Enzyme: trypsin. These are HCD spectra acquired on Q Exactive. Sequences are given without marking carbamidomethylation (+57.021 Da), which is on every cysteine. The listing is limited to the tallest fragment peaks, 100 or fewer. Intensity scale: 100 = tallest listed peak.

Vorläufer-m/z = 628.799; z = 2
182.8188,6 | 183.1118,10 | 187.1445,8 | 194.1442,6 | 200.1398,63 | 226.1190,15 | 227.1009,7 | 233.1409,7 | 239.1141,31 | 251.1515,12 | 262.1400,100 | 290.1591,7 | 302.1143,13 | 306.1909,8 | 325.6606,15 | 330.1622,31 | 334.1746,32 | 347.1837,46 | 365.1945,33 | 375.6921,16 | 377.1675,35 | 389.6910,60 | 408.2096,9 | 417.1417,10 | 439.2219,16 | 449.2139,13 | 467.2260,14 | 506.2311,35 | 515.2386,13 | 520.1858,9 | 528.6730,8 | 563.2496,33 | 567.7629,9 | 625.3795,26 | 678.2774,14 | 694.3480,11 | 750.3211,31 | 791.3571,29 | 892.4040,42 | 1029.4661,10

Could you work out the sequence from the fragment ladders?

Precursor record: m/z 628.799 | charge 2+ | neutral mass 1255.583 Da.

y series, C-terminal residue first, counted from water plus a proton (19.018):
y2 262.1400: +243.1222 = a mass that would fit D + K, or R + S
y3 377.1675: +115.0275 = D
y4 563.2496: +186.0821 = W
y5 678.2774: +115.0278 = D
y6 791.3571: +113.0797 = L/I
y7 892.4040: +101.0469 = T
y8 1029.4661: +137.0621 = H
Remaining mass between the last y ion and MH+: 227.12 = a mass that would fit A + R, or L/I + N, or Q + V

Take a proton (1.007) as the start and read the b series from the N-terminus:
b ion 365.1945: +364.1872 = residues left unassigned
b ion 694.3480: +329.1535 = residues left unassigned

These steps get as far as (227.12 Da)HTLDWD(243.1222 Da), leaving the gaps open. L = Leu or Ile.

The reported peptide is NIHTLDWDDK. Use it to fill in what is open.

NI weighs 227.127, for the gap of 227.12.
DK weighs 243.122, for the gap of 243.1222.
Calculated mass 1255.583 Da; observed 1255.583 Da.

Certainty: almost certain, 99%
Assignments: 200.1398 (a2), 239.1141 (internal HT), 251.1515 (internal IH), 262.1400 (y2), 302.1143 (internal DW), 347.1837 (b3-18), 365.1945 (b3), 377.1675 (y3), 417.1417 (internal DWD), 449.2139 (b4-17), 467.2260 (internal HTLD), 506.2311 (y8-18^2), 515.2386 (y8^2), 563.2496 (y4), 678.2774 (y5), 694.3480 (b6), 791.3571 (y6), 892.4040 (y7), 1029.4661 (y8)